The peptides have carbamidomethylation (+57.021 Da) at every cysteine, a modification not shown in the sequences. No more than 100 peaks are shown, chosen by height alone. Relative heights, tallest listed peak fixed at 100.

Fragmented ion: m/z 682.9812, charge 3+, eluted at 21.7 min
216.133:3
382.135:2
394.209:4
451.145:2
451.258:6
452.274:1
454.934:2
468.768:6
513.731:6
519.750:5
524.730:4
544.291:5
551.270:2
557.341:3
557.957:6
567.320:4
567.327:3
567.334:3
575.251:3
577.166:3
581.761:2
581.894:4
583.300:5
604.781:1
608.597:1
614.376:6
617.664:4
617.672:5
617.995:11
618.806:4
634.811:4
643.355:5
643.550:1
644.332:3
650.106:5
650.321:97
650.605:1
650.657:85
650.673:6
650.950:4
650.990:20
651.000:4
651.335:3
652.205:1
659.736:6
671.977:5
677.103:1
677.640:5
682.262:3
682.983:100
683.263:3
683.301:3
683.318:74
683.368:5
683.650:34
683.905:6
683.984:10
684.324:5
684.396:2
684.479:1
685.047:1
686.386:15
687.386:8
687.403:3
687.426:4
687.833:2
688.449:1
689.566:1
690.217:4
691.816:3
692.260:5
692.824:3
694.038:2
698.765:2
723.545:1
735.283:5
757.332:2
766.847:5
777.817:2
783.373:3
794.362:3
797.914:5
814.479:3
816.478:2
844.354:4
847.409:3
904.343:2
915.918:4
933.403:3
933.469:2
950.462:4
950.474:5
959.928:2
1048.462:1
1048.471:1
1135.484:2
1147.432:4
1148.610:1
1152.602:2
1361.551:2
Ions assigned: 686.386: y6; 814.479: y7; 451.258: y8^2; 544.291: y10^2; 691.816: y13^2; 959.928: y17^2; 1361.551: b12; 567.327: b5-98; 1048.462: b10-98; 524.730: b10-98^2; 1135.484: b11-98; 650.321: precursor-98^3; 682.983: precursor^3; 650.657: precursor-98^3 M+1; 650.990: precursor-98^3 M+2; 683.318: precursor^3 M+1; 683.650: precursor^3 M+2; 683.984: precursor^3 M+3; 687.386: y6 M+1
Likeliest peptide: KQQS[Phospho]IAGS[Phospho]ADSKPIDVSR [high]
PTMs: phosphorylation on S4 and phosphorylation on S8
Elemental formula: C78H137N25O35P2
Calculated monoisotopic mass: 2045.9184 Da
Error: +1.6 ppm
Bond coverage: 6 of 17
Protein's organism: Homo sapiens
Measured neutral mass: 2045.922 Da
Residues whose order the peaks leave open: Q2-I5, A6-S8, A9-D10, P13-R18

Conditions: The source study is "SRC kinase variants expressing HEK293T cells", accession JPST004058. The analysed material came from Homo sapiens. Recorded for this sample: strain: HEK293T; material: cell lysate; extract: TiO2 phosphopeptide enrichment. Proteolytic enzyme: trypsin.